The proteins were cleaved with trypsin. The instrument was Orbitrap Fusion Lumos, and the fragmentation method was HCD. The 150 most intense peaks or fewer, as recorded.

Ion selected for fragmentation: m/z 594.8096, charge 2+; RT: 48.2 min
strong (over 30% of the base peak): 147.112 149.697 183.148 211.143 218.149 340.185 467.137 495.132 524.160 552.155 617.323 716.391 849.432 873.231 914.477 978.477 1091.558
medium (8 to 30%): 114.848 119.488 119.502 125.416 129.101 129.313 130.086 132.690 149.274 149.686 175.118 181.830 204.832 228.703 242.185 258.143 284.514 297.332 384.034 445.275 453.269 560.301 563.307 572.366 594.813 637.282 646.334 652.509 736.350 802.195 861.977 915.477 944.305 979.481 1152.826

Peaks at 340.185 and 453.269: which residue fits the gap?
The difference is 113.084, which corresponds to leucine or isoleucine (L/I), residue mass 113.084.

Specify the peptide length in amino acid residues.
Number of residues: 10.

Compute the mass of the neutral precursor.
The value is 1187.605 Da, the product of (m/z − 1.00728) and 2.

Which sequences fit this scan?
PLELVDM(+15.99)VEK, probability 0.99

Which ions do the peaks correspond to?
183.148	a2
211.143	b2
914.477	y8-CH4SO
978.477	y8
340.185	b3
1091.558	y9
147.112	y1
849.432	y7
979.481	y8+i
637.282	y5
736.350	y6
594.813	prec^2
915.477	y8-CH4SO+i
130.086	y1-NH3
129.101	y1-H2O
453.269	b4
258.143	y2-H2O

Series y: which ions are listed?
y1, y5, y6, y7, y8 and y9.

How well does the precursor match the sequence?
Theoretical m/z 594.8127; mass error -5.2 ppm.

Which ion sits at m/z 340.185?
Identity of m/z 340.185: b3 - the first 3 residues (PLE), charge 1+.